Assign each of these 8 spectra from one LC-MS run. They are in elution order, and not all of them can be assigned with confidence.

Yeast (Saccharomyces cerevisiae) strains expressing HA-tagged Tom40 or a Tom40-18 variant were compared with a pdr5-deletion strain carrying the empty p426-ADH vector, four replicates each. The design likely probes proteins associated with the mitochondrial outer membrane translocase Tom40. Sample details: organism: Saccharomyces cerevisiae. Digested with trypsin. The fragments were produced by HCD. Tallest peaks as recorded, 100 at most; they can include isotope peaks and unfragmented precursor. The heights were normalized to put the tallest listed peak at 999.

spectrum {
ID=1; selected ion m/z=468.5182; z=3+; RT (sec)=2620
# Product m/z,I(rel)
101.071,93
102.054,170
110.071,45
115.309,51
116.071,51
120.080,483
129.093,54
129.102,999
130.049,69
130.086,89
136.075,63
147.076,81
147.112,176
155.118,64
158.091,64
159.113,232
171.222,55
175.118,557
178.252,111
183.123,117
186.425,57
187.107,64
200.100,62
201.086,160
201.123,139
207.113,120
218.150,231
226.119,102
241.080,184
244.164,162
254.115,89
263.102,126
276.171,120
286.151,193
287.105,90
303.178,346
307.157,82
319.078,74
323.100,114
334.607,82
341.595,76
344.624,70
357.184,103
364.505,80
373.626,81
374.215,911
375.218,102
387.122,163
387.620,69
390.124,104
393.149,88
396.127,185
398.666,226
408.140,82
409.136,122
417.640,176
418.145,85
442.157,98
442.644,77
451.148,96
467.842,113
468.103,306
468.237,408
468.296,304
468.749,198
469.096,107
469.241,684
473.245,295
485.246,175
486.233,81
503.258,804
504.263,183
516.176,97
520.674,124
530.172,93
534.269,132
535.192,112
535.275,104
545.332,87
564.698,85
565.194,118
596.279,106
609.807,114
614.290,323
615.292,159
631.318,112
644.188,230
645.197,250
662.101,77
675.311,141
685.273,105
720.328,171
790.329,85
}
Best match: FKAEDEQEAQR with an iron(III) ion in place of three protons (+52.911 Da); the site is not settled
Probability correct: 0.90
Precursor neutral mass: 1402.533 Da
Assigned peaks: y3 (374.215); y4 (503.258); y1 (175.118); F immonium (120.080); y2 (303.178); y5-NH3 (614.290); b5 (644.188); y2-NH3 (286.151); y4 iso1 (504.263); y4-H2O (485.246); E immonium (102.054); b6(2+) (387.122); y5-NH3 iso1 (615.292); b2 (276.171); y5 (631.318); y3-NH3 (357.184); y3 iso1 (375.218); b7(2+) (451.148); Q immonium (101.071); y9(2+) (564.698); y5-H2O(2+) (307.157); y4-NH3 (486.233); b6(2+) iso1 (387.620); y1-NH3 (158.091)

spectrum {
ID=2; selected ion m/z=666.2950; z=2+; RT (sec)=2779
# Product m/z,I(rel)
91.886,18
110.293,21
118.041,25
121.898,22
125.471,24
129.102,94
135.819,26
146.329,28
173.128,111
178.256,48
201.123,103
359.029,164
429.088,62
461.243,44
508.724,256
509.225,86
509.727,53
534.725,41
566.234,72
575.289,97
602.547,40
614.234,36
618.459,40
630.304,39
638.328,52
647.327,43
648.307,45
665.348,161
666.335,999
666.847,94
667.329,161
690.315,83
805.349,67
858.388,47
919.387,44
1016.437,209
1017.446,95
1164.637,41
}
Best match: SLDPNDN(deam)NTANR
Probability correct: 0.90
Other contenders: SLDPNDNN(deam)TANR, 0.10
The doubt is over which residue is modified.
Monoisotopic mass: 1330.5749 Da; Bonds covered: 7 of 11; Precursor neutral mass: 1330.575 Da
Assigned peaks for the first candidate: y9(2+) (508.724); y9 (1016.437); a2 (173.128); b2 (201.123); y5 (575.289); y9 iso1 (1017.446); y9(2+) iso1 (509.225); y6 (690.315); y10(2+) (566.234); y7 (805.349); y9(2+) iso2 (509.727); y8 (919.387); y4 (461.243)

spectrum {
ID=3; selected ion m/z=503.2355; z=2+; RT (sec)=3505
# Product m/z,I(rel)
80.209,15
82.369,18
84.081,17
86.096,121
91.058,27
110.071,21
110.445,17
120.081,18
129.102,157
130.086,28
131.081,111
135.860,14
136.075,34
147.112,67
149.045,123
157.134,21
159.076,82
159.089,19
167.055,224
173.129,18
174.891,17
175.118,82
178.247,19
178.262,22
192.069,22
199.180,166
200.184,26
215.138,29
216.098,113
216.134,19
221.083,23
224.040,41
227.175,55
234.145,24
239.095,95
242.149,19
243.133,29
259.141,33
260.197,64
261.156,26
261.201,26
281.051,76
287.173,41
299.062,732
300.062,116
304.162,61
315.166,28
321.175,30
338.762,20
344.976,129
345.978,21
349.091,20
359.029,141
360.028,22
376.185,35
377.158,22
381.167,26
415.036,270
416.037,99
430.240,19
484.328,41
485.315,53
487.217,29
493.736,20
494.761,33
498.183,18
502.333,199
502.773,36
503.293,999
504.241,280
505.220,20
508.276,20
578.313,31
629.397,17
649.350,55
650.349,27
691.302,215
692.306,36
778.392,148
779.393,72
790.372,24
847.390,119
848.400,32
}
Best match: SAGVWEN(deam)NK
Probability correct: 0.85
Other contenders: SAGVWENN(deam)K, 0.15
The doubt is over which residue is modified.
Monoisotopic mass: 1004.4563 Da; Bonds covered: 7 of 8; Precursor neutral mass: 1004.456 Da
Assigned peaks for the first candidate: y5 (691.302); y1-H2O (129.102); y7 (847.390); b3 (216.098); a2 (131.081); b2 (159.076); y1 (147.112); a4 (287.173); y5 iso1 (692.306); y3 (376.185); y7 iso1 (848.400); y4-H2O (487.217); y1-NH3 (130.086); b4 (315.166); y2 (261.156); y6 (790.372); y4 (505.220); W immonium (159.089); K-NH3 immonium (84.081)

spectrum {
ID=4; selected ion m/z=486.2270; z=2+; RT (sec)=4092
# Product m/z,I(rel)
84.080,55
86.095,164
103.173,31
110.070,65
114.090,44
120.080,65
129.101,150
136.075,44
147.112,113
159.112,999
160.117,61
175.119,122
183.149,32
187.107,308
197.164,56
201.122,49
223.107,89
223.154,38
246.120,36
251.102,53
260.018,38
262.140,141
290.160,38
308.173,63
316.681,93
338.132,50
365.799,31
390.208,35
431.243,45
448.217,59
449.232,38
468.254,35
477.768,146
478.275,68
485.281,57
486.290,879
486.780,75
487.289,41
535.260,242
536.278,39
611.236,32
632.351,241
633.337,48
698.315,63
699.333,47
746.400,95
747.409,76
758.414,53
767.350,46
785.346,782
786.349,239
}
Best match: SVSYSWDK
Probability correct: 0.99
Monoisotopic mass: 970.4396 Da; Bonds covered: 6 of 7; Precursor neutral mass: 970.439 Da
Assigned peaks: a2 (159.112); y6 (785.346); b2 (187.107); y4 (535.260); y6 iso1 (786.349); y1-H2O (129.101); y2 (262.140); y1 (147.112); int(SY-CO) (223.107); y5 (698.315); a2 iso1 (160.117); y3 (448.217); K-NH3 immonium (84.080); int(SY) (251.102); int(SYS) (338.132); y6-H2O (767.350); Y immonium (136.075)

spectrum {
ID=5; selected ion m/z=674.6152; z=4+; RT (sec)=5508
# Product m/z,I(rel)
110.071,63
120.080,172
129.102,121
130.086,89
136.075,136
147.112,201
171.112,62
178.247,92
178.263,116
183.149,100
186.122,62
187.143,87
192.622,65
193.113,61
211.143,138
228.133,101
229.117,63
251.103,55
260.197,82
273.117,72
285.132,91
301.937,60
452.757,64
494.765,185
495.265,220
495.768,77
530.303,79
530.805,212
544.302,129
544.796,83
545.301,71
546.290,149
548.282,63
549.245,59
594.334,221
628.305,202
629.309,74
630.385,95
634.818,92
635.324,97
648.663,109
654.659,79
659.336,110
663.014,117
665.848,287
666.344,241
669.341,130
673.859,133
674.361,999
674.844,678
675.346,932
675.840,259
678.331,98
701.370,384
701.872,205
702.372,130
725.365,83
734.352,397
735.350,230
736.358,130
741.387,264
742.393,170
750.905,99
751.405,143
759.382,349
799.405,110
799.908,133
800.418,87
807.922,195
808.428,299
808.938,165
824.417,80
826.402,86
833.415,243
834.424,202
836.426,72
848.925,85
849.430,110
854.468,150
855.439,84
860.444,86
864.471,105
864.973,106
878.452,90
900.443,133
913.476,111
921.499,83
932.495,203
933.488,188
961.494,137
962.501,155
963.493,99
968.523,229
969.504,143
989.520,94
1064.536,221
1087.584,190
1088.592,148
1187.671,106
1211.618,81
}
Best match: IRNEDLLNLNVALDDRN(deam)GQSALIK
Probability correct: 0.80
Precursor neutral mass: 2694.432 Da
Assigned peaks: y13(2+) (701.370); y15(2+) iso1 (808.428); y12(2+) (665.848); b6 (741.387); y12(2+) iso1 (666.344); b8 (968.523); b4-H2O (495.265); y13(2+) iso1 (701.872); b5 (628.305); y1 (147.112); y15(2+) (807.922); b6 iso1 (742.393); b7 (854.468); y18-NH3(2+) (969.504); y14(2+) iso1 (751.405); y15-NH3(2+) iso1 (799.908); y13(2+) iso2 (702.372); y1-H2O (129.102); y15-NH3(2+) (799.405); y16(2+) iso1 (864.973); y16(2+) (864.471); y14(2+) (750.905); y1-NH3 (130.086); y3(2+) (187.143); y17(2+) (921.499); y2 (260.197); b5 iso1 (629.309); int(GQS) (273.117); b3(2+) (192.622)

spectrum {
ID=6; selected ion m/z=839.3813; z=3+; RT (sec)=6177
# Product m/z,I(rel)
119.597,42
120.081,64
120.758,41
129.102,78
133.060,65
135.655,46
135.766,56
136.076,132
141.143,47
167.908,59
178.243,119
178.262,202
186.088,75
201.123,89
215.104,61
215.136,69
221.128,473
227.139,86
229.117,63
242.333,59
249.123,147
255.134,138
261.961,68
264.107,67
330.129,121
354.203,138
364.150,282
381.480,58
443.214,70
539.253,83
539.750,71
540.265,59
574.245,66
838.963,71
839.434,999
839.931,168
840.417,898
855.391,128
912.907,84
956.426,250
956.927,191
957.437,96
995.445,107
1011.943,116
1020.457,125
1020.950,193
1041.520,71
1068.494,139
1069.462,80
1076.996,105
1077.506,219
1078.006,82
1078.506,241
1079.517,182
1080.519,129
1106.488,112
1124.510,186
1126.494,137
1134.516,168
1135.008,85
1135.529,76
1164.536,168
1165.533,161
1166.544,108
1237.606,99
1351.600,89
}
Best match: TFDLQSDANNILAQGEKDAAATAN and a potassium ion in place of a proton (+37.956 Da), position not fixed by the fragments
Probability correct: 0.40
Precursor neutral mass: 2515.122 Da
Assigned peaks: a2 (221.128); b3 (364.150); y19(2+) (956.426); y21(2+) iso1 (1077.506); y20(2+) iso1 (1020.950); y19(2+) iso1 (956.927); y22(2+) (1134.516); b2 (249.123); y21-NH3(2+) (1068.494); y17(2+) (855.391); y20(2+) (1020.457); y20-NH3(2+) (1011.943); b10 (1106.488); y21(2+) (1076.996); y19(2+) iso2 (957.437); y18(2+) (912.907); y21(2+) iso2 (1078.006); y2-H2O (186.088); y1 (133.060); F immonium (120.081)

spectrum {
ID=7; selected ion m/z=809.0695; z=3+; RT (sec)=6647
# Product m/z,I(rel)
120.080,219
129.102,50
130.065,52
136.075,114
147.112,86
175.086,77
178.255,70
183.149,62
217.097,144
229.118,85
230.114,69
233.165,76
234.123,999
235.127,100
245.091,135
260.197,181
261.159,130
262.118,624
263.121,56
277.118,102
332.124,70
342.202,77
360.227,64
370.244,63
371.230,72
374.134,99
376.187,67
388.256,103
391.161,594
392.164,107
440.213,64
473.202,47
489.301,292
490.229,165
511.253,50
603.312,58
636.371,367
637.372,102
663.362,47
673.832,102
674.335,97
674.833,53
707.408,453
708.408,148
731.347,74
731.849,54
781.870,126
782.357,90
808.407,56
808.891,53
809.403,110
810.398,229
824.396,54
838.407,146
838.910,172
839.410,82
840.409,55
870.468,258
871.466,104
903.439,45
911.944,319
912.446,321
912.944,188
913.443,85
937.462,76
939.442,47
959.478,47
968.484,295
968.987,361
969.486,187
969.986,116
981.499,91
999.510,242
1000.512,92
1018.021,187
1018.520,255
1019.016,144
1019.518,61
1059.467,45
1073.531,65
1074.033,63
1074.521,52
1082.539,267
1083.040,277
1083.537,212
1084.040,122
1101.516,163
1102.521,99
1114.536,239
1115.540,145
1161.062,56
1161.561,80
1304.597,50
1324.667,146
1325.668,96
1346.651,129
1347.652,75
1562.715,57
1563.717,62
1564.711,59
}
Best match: NFEVLFLTDPIDEYAFTQLK with a sodium ion in place of a proton (+21.982 Da); the site is not settled
Probability correct: 0.90
Precursor neutral mass: 2424.187 Da
Assigned peaks: a2 (234.123); b2 (262.118); b3 (391.161); y6 (707.408); y5 (636.371); y16(2+) iso1 (968.987); y15(2+) iso1 (912.446); y15(2+) (911.944); y16(2+) (968.484); y4 (489.301); y18(2+) iso1 (1083.040); y18(2+) (1082.539); y7 (870.468); y17(2+) iso1 (1018.520); y8 (999.510); y9 (1114.536); F immonium (120.080); y18(2+) iso2 (1083.537); y15(2+) iso2 (912.944); y17(2+) (1018.021); y16(2+) iso2 (969.486); y2 (260.197); y14(2+) iso1 (838.910); b4 (490.229); b9 (1101.516); y6 iso1 (708.408); y14(2+) (838.407); y11 (1324.667); y9 iso1 (1115.540); y17(2+) iso2 (1019.016); b2-NH3 (245.091); int(LF) (261.159); y13(2+) (781.870); y18(2+) iso3 (1084.040); y16(2+) iso3 (969.986); Y immonium (136.075); b3 iso1 (392.164); y7 iso1 (871.466); y3 (388.256); int(FE) (277.118); y5 iso1 (637.372); a2 iso1 (235.127); b9 iso1 (1102.521); b3-NH3 (374.134); y11 iso1 (1325.668); y8 iso1 (1000.512); y8-H2O (981.499); y1 (147.112); int(EV) (229.118); y15(2+) iso3 (913.443); y14(2+) iso2 (839.410); int(EVL) (342.202); int(LF-CO) (233.165); y12(2+) (731.347); y3-NH3 (371.230); int(TQ) (230.114); int(FEV) (376.187); y18-H2O(2+) (1073.531); int(VLF) (360.227); y3-H2O (370.244); y18-H2O(2+) iso1 (1074.033); y13 iso1 (1563.717); y17(2+) iso3 (1019.518); y13 iso2 (1564.711); b5 (603.312); y13 (1562.715); b2 iso1 (263.121); y12(2+) iso1 (731.849); y1-H2O (129.102); b4-NH3 (473.202); y16-H2O(2+) (959.478); y15-NH3(2+) (903.439)

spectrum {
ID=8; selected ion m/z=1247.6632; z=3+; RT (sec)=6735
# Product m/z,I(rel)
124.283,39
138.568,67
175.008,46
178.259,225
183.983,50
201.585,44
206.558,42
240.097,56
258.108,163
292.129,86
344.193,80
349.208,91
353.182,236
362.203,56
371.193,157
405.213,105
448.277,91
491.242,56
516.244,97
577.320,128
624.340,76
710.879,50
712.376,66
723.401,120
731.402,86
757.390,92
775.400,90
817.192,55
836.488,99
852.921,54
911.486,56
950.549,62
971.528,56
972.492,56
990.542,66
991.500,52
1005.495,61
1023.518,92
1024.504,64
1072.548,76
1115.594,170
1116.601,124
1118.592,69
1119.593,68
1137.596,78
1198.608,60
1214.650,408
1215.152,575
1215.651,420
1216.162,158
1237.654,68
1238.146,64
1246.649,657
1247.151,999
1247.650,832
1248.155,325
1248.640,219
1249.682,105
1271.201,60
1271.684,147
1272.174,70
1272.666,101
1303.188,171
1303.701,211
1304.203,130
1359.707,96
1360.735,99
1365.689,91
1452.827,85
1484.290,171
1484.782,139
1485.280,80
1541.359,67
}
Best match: EQIYQIFTLLPPTTQVVLLSATM(ox)PNDVLEVTTK, carrying a sodium ion in place of a proton (+21.982 Da) at an undetermined site
Probability correct: 0.40
Precursor neutral mass: 3739.968 Da
Assigned peaks: b3-H2O (353.182); y24(2+) iso1 (1303.701); y24(2+) (1303.188); b2 (258.108); b3 (371.193); y24(2+) iso2 (1304.203); y5 (577.320); int(QIY) (405.213); b10 (1249.682); b4-H2O (516.244); b8 (1023.518); b6-H2O (757.390); y3 (349.208); y4 (448.277); b6 (775.400); int(PPTTQV) (624.340); b9-H2O (1118.592); b9-H2O iso1 (1119.593); y23-H2O(2+) (1237.654); y23-H2O(2+) iso1 (1238.146); b8-H2O (1005.495); y24-CH4SO(2+) (1271.201); b2-H2O (240.097)